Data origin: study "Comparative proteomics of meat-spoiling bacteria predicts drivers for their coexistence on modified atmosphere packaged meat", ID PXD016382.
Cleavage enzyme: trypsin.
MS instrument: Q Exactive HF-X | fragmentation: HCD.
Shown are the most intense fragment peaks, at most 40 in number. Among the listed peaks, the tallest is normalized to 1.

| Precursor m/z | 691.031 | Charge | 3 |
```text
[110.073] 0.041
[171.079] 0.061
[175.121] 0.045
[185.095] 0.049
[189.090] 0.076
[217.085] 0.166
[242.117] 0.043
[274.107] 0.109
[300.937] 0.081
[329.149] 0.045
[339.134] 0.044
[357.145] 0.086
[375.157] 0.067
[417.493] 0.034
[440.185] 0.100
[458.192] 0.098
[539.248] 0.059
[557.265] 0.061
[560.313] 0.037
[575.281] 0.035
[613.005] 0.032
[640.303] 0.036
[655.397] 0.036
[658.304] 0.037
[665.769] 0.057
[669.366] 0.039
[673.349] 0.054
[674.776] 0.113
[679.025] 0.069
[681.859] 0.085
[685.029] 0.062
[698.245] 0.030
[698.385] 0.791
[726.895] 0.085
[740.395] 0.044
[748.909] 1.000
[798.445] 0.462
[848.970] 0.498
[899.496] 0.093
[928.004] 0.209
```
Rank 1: TDGTTVTPNNTASRPSKPAR [0.90]
Chemical formula: C84H143N29O32
Share of listed intensity explained: 77%
Cleavages seen: 8 of 19
Taxon: Leuconostoc gasicomitatum
Precursor neutral mass: 2070.071 Da
Residues whose order the peaks leave open: T1-D2, P8-R14, P15-A19
What each peak is:
  175.121 y1
  655.397 y6
  698.385 y13++
  748.909 y14++
  798.445 y15++
  848.970 y16++
  899.496 y17++
  928.004 y18++
  217.085 b2
  274.107 b3
  375.157 b4
  575.281 b6
  740.395 y14-NH3++
  357.145 b4-H2O
  458.192 b5-H2O
  557.265 b6-H2O
  189.090 a2
  685.029 p-H2O+++
  185.095 int. PS